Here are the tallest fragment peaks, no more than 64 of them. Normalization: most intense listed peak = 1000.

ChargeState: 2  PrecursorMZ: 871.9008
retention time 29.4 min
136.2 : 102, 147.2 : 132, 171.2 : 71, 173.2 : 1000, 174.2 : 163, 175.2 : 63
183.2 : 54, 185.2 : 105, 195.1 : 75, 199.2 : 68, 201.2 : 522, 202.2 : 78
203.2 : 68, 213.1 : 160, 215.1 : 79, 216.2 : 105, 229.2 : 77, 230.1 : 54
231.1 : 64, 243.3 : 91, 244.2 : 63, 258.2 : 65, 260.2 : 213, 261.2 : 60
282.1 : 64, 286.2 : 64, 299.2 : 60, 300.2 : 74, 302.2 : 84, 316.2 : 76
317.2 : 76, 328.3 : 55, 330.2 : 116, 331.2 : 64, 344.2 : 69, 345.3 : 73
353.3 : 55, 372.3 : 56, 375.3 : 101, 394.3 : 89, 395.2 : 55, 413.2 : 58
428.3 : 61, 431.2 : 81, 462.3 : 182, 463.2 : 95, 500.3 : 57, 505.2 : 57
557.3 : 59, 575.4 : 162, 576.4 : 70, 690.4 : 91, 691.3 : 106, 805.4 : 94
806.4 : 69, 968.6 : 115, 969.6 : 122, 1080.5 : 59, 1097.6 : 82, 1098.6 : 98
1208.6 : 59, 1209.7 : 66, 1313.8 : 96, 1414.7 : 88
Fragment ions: 136.2: imm(Y), 147.2: y1, 173.2: a2, 183.2: b2-H2O, 201.2: b2, 243.3: y2-NH3, 260.2: y2, 302.2: a3, 330.2: b3, 375.3: y3, 394.3: y7-H2O++, 413.2: b4-H2O, 431.2: b4, 462.3: y4, 500.3: b5-H2O, 557.3: y5-H2O, 575.4: y5, 576.4: y5 isotope, 690.4: y6, 805.4: y7, 968.6: y8, 1080.5: y9-NH3, 1097.6: y9, 1208.6: y10-NH3
Interpretation: SLETSQEYDDLSDLK
Certainty: 99%
Mods: none; Elemental formula: C73H115N17O32; Precursor mass error: -1.4 ppm; Matched intensity: 54%; Protein: Membrane-associated progesterone receptor component 1 (413164, A0A7M7R8M4); Residues: 131-145; Protein's organism: Apis mellifera; Neutral mass: 1741.787 Da; Peptide ends: one end was not made by the enzyme

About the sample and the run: The specimen is from Apis mellifera. Sample conditions: material: hemocytes; extract: cell-surface tryptic shaving peptides. Cleaved with trypsin. Mass spectrometer Orbitrap Exploris 240, fragmentation HCD. Fragment m/z values are accurate only to about 0.5.